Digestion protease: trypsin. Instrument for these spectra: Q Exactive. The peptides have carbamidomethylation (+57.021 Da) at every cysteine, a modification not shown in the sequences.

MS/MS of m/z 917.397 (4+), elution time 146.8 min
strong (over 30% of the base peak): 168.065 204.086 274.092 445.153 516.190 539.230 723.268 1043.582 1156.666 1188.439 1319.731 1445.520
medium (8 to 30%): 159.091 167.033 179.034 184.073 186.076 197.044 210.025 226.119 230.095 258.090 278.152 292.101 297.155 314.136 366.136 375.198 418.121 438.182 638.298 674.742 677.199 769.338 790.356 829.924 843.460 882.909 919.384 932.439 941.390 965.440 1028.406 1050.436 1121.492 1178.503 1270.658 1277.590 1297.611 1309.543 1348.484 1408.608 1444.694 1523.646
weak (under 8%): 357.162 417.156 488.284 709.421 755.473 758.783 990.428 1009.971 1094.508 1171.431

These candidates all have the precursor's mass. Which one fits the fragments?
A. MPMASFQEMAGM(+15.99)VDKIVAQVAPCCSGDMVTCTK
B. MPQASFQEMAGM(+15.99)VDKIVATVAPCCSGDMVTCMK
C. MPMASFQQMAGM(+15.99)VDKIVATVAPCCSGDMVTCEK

MPQASFQEMAGM(+15.99)VDKIVATVAPCCSGDMVTCMK, choice B.

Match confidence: 0.85
Other contenders: MPQASFQEM(+15.99)AGMVDKIVATVAPCCSGDMVTCMK | 0.05
Assigned peaks, taking the likeliest candidate:
  278.152 y(2)
  297.155 internal PQA
  357.162 b(3)
  418.121 internal PCC
  438.182 y(3)
  539.230 y(4)
  638.298 y(5)
  674.742 y(11)++
  677.199 internal PCCSGD
  723.268 y(12)++
  758.783 y(13)++
  769.338 y(6)
  790.356 b(7)
  919.384 b(8)
  941.390 y(8)
  1028.406 y(9)
  1050.436 b(9)
  1121.492 b(10)
  1171.431 y(10)-NH3
  1178.503 b(11)
  1188.439 y(10)
  1348.484 y(11)
  1445.520 y(12)